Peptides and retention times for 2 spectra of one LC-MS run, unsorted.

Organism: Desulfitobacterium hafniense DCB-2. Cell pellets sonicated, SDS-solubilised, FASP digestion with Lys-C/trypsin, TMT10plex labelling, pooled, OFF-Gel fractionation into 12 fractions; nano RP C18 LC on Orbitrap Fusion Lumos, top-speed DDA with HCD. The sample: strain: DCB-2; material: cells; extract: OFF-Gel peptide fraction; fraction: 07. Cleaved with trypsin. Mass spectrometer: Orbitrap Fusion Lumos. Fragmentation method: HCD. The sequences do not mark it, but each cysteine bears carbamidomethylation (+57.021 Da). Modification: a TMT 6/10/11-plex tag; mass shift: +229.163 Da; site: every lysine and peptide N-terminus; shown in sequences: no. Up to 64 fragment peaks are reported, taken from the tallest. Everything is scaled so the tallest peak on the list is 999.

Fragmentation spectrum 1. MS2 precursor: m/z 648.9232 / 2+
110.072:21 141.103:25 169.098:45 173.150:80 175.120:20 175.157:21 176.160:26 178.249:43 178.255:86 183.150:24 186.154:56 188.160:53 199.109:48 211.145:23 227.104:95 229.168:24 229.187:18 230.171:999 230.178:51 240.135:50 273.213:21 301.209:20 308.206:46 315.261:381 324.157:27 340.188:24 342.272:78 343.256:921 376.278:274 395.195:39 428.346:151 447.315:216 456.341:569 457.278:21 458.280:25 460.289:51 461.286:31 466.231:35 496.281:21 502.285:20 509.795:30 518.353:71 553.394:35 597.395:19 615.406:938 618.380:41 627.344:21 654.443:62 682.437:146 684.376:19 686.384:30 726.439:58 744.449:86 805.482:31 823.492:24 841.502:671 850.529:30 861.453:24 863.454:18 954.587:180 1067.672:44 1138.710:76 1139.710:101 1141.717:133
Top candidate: LLPQ(+0.98)PAAK [secure]
Peak identities:
110.072 21 ?
141.103 25 int. PA-CO
169.098 45 int. PA
173.150 80 ?
175.120 20 ?
175.157 21 ?
176.160 26 ?
178.249 43 ?
178.255 86 ?
183.150 24 int. LP-CO
186.154 56 ?
188.160 53 ?
199.109 48 int. PQ(+0.98)-CO
211.145 23 int. LP
227.104 95 int. PQ(+0.98)
229.168 24 ?
229.187 18 ?
230.171 999 tag ion
230.178 51 ?
240.135 50 int. PAA
273.213 21 ?
301.209 20 ?
308.206 46 y4^2
315.261 381 a1
324.157 27 int. PQ(+0.98)P
340.188 24 int. LPQ(+0.98)
342.272 78 ?
343.256 921 b1
376.278 274 y1
395.195 39 int. PQ(+0.98)PA
428.346 151 a2
447.315 216 y2
456.341 569 b2
457.278 21 ?
458.280 25 ?
460.289 51 ?
461.286 31 ?
466.231 35 int. PQ(+0.98)PAA
496.281 21 ?
502.285 20 ?
509.795 30 ?
518.353 71 y3
553.394 35 b3
597.395 19 y4-H2O
615.406 938 y4
618.380 41 ?
627.344 21 ?
654.443 62 a4
682.437 146 b4
684.376 19 ?
686.384 30 ?
726.439 58 ?
744.449 86 y5
805.482 31 ?
823.492 24 ?
841.502 671 y6
850.529 30 b6
861.453 24 ?
863.454 18 ?
954.587 180 y7
1067.672 44 ?
1138.710 76 ?
1139.710 101 ?
1141.717 133 ?
Recorded at 84.3 min

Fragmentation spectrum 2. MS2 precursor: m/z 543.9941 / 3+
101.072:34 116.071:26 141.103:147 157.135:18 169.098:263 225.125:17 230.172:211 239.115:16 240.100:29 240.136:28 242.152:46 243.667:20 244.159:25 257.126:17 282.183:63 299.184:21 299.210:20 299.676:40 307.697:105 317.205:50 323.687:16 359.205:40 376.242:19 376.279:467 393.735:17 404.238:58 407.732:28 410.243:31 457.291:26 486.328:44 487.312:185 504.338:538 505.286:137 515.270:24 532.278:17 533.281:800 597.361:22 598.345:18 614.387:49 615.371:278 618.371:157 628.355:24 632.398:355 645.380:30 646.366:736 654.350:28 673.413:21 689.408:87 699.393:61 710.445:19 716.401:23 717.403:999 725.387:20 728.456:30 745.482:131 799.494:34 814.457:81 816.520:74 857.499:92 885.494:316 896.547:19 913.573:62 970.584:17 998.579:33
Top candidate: SSEIAPALQQK [secure]
Peak identities:
101.072 34 Imm-Q
116.071 26 ?
141.103 147 int. AP-CO
157.135 18 ?
169.098 263 int. AP
225.125 17 ?
230.172 211 tag ion
239.115 16 ?
240.100 29 ?
240.136 28 int. APA
242.152 46 int. LQ
243.667 20 ?
244.159 25 y2-NH3^2
257.126 17 int. QQ
282.183 63 int. IAP
299.184 21 ?
299.210 20 ?
299.676 40 ?
307.697 105 ?
317.205 50 b1
323.687 16 ?
359.205 40 ?
376.242 19 a2
376.279 467 y1
393.735 17 ?
404.238 58 b2
407.732 28 ?
410.243 31 int. PALQ
457.291 26 y6^2
486.328 44 y2-H2O
487.312 185 y2-NH3
504.338 538 y2
505.286 137 a3
515.270 24 b3-H2O
532.278 17 ?
533.281 800 b3
597.361 22 ?
598.345 18 ?
614.387 49 y3-H2O
615.371 278 y3-NH3
618.371 157 a4
628.355 24 b4-H2O
632.398 355 y3
645.380 30 ?
646.366 736 b4
654.350 28 ?
673.413 21 ?
689.408 87 a5
699.393 61 b5-H2O
710.445 19 ?
716.401 23 ?
717.403 999 b5
725.387 20 ?
728.456 30 y4-NH3
745.482 131 y4
799.494 34 y5-NH3
814.457 81 b6
816.520 74 y5
857.499 92 a7
885.494 316 b7
896.547 19 y6-NH3
913.573 62 y6
970.584 17 a8
998.579 33 b8
Recorded at 75.0 min